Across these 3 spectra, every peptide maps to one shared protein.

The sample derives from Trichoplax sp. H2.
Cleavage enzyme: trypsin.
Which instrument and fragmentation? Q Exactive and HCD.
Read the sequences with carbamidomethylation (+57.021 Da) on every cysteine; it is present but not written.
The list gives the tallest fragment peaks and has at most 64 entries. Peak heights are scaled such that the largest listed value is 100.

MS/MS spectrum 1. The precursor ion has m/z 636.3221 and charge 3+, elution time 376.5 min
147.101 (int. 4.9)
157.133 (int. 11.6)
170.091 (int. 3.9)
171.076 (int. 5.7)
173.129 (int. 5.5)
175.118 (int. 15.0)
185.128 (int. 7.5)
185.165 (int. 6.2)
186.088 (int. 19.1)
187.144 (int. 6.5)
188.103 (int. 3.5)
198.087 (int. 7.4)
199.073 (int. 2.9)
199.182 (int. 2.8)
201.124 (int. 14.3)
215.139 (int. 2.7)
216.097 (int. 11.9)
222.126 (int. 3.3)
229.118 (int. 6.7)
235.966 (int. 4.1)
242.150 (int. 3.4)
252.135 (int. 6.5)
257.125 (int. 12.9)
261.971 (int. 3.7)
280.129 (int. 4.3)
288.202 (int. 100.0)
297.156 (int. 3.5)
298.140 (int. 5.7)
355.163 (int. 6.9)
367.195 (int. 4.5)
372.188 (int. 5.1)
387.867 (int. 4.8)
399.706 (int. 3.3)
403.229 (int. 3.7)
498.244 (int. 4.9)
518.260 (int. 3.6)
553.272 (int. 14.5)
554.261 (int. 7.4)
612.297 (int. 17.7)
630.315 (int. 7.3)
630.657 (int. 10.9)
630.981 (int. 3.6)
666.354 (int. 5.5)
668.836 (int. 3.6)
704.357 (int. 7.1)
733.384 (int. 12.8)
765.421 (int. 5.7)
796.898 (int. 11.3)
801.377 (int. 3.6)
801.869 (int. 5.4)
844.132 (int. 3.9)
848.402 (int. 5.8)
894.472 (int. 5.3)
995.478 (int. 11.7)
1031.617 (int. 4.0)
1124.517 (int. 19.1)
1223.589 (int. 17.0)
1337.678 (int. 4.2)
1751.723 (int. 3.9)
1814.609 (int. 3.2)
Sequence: QSVGQAIVEFDSKDDLR - 99%
Ion assignments:
* 157.133 = internal-AI-CO
* 175.118 = y1
* 185.128 = internal-AI
* 186.088 = internal-GQ
* 188.103 = a2
* 198.087 = b2-H2O
* 199.073 = b2-NH3
* 201.124 = internal-VE-CO
* 216.097 = b2
* 229.118 = internal-VE
* 257.125 = internal-GQA
* 288.202 = y2
* 297.156 = b3-H2O
* 298.140 = b3-NH3
* 355.163 = b4-NH3
* 367.195 = y6++
* 372.188 = b4
* 403.229 = y3
* 498.244 = y8++
* 518.260 = y4
* 553.272 = b6-H2O
* 554.261 = b6-NH3
* 612.297 = y10++
* 630.315 = precursor-H2O+++
* 666.354 = b7-H2O
* 668.836 = y11++
* 704.357 = y12++
* 733.384 = y6
* 765.421 = b8-H2O
* 796.898 = y14++
* 801.377 = b15-H2O++
* 801.869 = b15-NH3++
* 848.402 = y7
* 894.472 = b9-H2O
* 995.478 = y8
* 1124.517 = y9
* 1223.589 = y10

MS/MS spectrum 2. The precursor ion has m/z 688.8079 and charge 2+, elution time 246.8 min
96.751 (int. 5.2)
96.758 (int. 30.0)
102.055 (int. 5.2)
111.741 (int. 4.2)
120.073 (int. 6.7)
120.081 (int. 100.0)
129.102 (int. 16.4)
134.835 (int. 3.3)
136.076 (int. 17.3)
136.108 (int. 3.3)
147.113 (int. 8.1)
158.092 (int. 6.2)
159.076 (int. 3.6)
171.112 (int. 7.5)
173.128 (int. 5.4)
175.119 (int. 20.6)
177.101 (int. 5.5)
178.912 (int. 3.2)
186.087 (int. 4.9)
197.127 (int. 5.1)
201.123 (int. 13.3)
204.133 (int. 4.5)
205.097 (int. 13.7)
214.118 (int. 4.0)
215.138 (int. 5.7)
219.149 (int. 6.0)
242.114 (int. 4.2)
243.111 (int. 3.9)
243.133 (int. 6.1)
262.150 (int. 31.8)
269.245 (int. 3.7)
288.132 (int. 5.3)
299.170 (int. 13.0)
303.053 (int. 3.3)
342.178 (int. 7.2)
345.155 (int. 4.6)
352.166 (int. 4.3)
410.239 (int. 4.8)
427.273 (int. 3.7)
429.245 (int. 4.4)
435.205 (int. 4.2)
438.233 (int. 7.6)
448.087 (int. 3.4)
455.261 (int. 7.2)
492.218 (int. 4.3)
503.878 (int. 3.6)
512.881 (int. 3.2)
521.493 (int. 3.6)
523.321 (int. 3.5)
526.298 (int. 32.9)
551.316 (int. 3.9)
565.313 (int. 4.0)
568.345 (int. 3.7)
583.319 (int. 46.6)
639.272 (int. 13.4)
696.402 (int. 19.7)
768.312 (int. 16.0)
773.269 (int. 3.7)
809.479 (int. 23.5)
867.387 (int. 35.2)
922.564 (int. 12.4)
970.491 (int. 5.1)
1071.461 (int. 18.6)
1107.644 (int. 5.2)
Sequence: GTFGFVEFDDSR - 99%
Ion assignments:
* 102.055 = E immonium
* 120.081 = F immonium
* 158.092 = y1-NH3
* 159.076 = b2
* 175.119 = y1
* 262.150 = y2
* 288.132 = b3-H2O
* 345.155 = b4-H2O
* 352.166 = internal-FGF
* 492.218 = b5-H2O
* 639.272 = y5
* 768.312 = y6
* 867.387 = y7
Likely interfering peptide: IGVNAILLGPPGAGK (2+), giving y1 147.113, b2 171.112, y2 204.133, y5 429.245, b5 455.261, y6 526.298, b6 568.345, y7 583.319, y8 696.402, y10 922.564, y12 1107.644

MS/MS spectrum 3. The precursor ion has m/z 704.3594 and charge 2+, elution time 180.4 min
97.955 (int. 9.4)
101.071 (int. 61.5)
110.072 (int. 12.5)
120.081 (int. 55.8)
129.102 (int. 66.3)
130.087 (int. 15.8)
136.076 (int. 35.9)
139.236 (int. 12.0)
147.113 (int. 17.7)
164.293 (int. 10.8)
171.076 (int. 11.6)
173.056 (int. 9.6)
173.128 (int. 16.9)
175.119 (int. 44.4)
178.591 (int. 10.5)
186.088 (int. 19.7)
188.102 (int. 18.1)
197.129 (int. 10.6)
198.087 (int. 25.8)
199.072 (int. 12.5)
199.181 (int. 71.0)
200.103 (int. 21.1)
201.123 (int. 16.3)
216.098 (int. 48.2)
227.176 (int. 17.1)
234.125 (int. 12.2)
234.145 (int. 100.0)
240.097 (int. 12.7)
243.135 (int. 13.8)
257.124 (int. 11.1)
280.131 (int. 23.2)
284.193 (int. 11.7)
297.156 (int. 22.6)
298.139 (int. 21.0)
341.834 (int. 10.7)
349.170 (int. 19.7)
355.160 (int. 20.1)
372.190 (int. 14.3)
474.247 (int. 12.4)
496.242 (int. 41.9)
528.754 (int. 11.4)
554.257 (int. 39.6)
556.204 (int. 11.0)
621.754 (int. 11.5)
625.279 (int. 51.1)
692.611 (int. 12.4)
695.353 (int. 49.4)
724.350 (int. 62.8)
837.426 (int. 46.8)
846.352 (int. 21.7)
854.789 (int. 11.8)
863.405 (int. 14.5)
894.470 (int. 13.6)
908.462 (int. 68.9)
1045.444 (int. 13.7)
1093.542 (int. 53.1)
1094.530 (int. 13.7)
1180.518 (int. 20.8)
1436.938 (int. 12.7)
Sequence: QSVGQAIVEFDSK - 99%
Ion assignments:
* 101.071 = a1
* 120.081 = F immonium
* 129.102 = y1-H2O
* 130.087 = y1-NH3
* 147.113 = y1
* 186.088 = internal-GQ
* 188.102 = a2
* 198.087 = b2-H2O
* 199.072 = b2-NH3
* 200.103 = internal-QA
* 216.098 = b2
* 234.145 = y2
* 257.124 = internal-GQA
* 297.156 = b3-H2O
* 298.139 = b3-NH3
* 349.170 = y3
* 355.160 = b4-NH3
* 372.190 = b4
* 496.242 = y4
* 554.257 = b6-NH3
* 625.279 = y5
* 695.353 = precursor-H2O++
* 724.350 = y6
* 837.426 = y7
* 894.470 = b9-H2O
* 908.462 = y8
* 1093.542 = y10

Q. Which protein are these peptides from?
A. RRM domain-containing protein (TRIADDRAFT_63986, B3S0L3, Trichoplax adhaerens).

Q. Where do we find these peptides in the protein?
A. GTFGFVEFDDSR (35-46), QSVGQAIVEFDSK (150-162), QSVGQAIVEFDSKDDLR (150-166).

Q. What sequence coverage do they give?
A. Coverage: 29 of 263 residues, 11%.